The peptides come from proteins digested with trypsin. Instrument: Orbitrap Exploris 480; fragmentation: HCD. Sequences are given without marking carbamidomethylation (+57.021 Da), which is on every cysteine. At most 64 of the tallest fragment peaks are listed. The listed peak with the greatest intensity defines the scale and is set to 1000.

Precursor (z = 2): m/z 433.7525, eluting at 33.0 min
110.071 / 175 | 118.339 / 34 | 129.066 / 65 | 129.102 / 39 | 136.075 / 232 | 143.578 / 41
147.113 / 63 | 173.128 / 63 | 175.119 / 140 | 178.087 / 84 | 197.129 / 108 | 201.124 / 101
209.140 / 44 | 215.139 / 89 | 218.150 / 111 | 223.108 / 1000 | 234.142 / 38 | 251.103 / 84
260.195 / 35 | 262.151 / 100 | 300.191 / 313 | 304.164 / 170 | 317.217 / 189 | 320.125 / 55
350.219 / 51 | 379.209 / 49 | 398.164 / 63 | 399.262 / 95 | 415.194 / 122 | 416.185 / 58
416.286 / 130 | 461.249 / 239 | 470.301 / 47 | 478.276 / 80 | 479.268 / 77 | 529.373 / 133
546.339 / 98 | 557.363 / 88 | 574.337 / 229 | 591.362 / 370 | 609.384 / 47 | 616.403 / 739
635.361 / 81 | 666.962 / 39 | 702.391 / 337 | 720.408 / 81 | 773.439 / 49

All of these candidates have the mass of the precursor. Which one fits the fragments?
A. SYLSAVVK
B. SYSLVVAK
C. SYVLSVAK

Candidate B: SYSLVVAK.

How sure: secure
Annotation:
- y1, 147.113
- y2, 218.150
- y3, 317.217
- y4, 416.286
- y5, 529.373
- y6, 616.403
- b2, 251.103
- y1-H2O, 129.102
- y2-NH3, 201.124
- y3-NH3, 300.191
- y4-NH3, 399.262
- b3-H2O, 320.125
- a2, 223.108
- imm Y, 136.075